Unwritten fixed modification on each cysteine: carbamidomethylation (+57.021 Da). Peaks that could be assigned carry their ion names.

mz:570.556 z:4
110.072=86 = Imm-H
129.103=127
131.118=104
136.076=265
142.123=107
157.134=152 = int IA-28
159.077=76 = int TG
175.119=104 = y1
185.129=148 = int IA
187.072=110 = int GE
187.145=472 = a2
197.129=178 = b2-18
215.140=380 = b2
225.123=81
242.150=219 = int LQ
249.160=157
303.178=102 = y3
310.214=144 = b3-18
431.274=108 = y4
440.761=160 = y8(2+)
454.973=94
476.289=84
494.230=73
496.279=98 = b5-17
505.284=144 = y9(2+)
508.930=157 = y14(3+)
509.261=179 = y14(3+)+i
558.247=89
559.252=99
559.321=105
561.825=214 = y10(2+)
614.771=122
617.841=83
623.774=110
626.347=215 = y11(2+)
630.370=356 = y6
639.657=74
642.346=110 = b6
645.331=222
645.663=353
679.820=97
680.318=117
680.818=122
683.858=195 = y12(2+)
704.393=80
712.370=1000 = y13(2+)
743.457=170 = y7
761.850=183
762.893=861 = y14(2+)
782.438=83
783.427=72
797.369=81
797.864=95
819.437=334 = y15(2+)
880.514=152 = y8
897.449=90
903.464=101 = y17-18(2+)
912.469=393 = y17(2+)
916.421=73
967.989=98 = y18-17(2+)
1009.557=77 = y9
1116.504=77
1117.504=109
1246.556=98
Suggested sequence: LTLQGELTGDELEHIAQKAGR (confidence 99%)
Modified residues: none
Chemical formula: C97H163N29O34
Theoretical neutral mass: 2278.1917 Da
Share of listed intensity explained: 66%
Protein match: Tuftelin (TUFT1, Q9NNX1)
Protein positions: 28-48
Precursor neutral mass: 2278.195 Da

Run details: The sample derives from Homo sapiens. Enzyme used for proteolysis: trypsin. Spectra were acquired by HCD fragmentation.